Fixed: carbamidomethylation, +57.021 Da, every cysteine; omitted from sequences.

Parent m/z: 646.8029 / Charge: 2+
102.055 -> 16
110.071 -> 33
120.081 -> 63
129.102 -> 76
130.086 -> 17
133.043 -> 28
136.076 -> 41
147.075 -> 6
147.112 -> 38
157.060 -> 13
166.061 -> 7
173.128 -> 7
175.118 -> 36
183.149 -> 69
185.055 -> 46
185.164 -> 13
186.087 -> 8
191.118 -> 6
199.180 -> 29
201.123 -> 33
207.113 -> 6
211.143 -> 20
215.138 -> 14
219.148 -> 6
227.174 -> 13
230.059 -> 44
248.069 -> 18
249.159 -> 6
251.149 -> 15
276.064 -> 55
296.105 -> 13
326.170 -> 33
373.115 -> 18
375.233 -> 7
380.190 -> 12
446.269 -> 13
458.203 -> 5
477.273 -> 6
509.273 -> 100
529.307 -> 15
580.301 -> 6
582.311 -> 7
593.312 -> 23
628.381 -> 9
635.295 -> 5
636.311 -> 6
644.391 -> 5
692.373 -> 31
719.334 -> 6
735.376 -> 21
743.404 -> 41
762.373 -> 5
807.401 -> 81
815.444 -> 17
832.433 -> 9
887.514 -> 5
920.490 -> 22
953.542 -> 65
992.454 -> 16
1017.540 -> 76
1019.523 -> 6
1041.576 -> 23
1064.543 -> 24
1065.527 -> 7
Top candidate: CDPIDVM(ox)ASLR
Match confidence: 0.99
Alternatives: none found
Modifications: oxidation on M7
Elemental formula: C52H89N15O19S2
Precursor error: +0.9 ppm
Explained intensity: 44%
Backbone bonds with an ion: 8 of 10
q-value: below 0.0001
Source protein: hydroxyacylglutathione hydrolase (100118152, A0A7M7G347)
Measured neutral mass: 1291.591 Da
Order taken from the database: C1-D2, S9-L10
Annotation:
102.055 -> 16 (unknown)
110.071 -> 33 (unknown)
120.081 -> 63 (unknown)
129.102 -> 76 (unknown)
130.086 -> 17 (unknown)
133.043 -> 28 (a1)
136.076 -> 41 (unknown)
147.075 -> 6 (unknown)
147.112 -> 38 (unknown)
157.060 -> 13 (unknown)
166.061 -> 7 (unknown)
173.128 -> 7 (unknown)
175.118 -> 36 (y1)
183.149 -> 69 (unknown)
185.055 -> 46 (unknown)
185.164 -> 13 (unknown)
186.087 -> 8 (unknown)
191.118 -> 6 (unknown)
199.180 -> 29 (unknown)
201.123 -> 33 (unknown)
207.113 -> 6 (unknown)
211.143 -> 20 (unknown)
215.138 -> 14 (unknown)
219.148 -> 6 (unknown)
227.174 -> 13 (unknown)
230.059 -> 44 (unknown)
248.069 -> 18 (a2)
249.159 -> 6 (unknown)
251.149 -> 15 (unknown)
276.064 -> 55 (b2)
296.105 -> 13 (unknown)
326.170 -> 33 (int(DPI))
373.115 -> 18 (b3)
375.233 -> 7 (y3)
380.190 -> 12 (unknown)
446.269 -> 13 (y4)
458.203 -> 5 (unknown)
477.273 -> 6 (y9-CH4SO^2)
509.273 -> 100 (y9^2)
529.307 -> 15 (y5-CH4SO)
580.301 -> 6 (unknown)
582.311 -> 7 (unknown)
593.312 -> 23 (y5)
628.381 -> 9 (unknown)
635.295 -> 5 (unknown)
636.311 -> 6 (unknown)
644.391 -> 5 (unknown)
692.373 -> 31 (y6)
719.334 -> 6 (unknown)
735.376 -> 21 (unknown)
743.404 -> 41 (y7-CH4SO)
762.373 -> 5 (unknown)
807.401 -> 81 (y7)
815.444 -> 17 (unknown)
832.433 -> 9 (unknown)
887.514 -> 5 (unknown)
920.490 -> 22 (y8)
953.542 -> 65 (y9-CH4SO)
992.454 -> 16 (unknown)
1017.540 -> 76 (y9)
1019.523 -> 6 (unknown)
1041.576 -> 23 (unknown)
1064.543 -> 24 (unknown)
1065.527 -> 7 (unknown)

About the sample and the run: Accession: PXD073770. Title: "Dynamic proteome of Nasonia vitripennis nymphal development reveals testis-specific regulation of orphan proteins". The biological source of the sample is Nasonia vitripennis. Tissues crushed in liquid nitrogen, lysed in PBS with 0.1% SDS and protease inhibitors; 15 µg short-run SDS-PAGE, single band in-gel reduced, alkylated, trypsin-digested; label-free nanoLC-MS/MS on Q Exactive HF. Enzymatic digestion was performed using trypsin. Instrument of acquisition: Q Exactive HF.